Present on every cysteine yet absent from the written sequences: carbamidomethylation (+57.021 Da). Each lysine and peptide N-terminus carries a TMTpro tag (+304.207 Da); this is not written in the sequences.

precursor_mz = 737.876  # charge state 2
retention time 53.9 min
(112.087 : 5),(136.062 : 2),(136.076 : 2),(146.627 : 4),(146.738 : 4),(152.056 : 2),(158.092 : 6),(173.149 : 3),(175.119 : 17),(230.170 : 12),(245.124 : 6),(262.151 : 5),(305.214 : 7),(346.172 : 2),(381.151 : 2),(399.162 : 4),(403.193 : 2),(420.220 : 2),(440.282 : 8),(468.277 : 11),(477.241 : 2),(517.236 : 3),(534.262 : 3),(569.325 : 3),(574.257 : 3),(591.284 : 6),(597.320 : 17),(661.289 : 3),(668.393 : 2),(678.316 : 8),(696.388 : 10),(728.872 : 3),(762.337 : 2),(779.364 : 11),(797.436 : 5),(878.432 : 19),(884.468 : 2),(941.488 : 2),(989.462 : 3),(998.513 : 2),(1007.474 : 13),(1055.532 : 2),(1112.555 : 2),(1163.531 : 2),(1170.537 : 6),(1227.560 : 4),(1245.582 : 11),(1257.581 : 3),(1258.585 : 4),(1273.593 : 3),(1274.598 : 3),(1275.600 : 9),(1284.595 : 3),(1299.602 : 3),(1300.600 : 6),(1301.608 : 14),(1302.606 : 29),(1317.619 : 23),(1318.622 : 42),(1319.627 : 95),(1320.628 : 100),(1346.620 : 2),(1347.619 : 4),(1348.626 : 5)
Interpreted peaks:
112.09: immonium R-NH3
136.08: immonium Y
158.09: y1-NH3
175.12: y1
245.12: y2-NH3
262.15: y2
305.21: tag ion
346.17: y3-NH3
403.19: y4-NH3
420.22: y4
440.28: a1
468.28: b1
477.24: y5
517.24: y6-NH3
534.26: y6
569.33: a2
574.26: y7-NH3
591.28: y7
597.32: b2
661.29: y8-NH3
668.39: a3
678.32: y8
696.39: b3
728.87: precursor-H2O++
762.34: y9-NH3
779.36: y9
797.44: b4
878.43: y10
884.47: b5
941.49: b6
989.46: y11-H2O
998.51: b7
1007.47: y11
1055.53: b8
1112.56: b9
Proposed peptide: YEVTSGGGGTSR
Probability correct: 99%
Chemical formula: C55[13C]7H100N16[15N]2O23 | Calculated mass: 1473.7384 Da | Explained intensity: 33% | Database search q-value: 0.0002 | Observed mass: 1473.737 Da

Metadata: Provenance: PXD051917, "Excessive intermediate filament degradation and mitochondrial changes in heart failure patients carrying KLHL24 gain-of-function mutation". The sample comes from Homo sapiens. The digest was prepared with trypsin. Mass spectrometer Orbitrap Exploris 480, fragmentation HCD.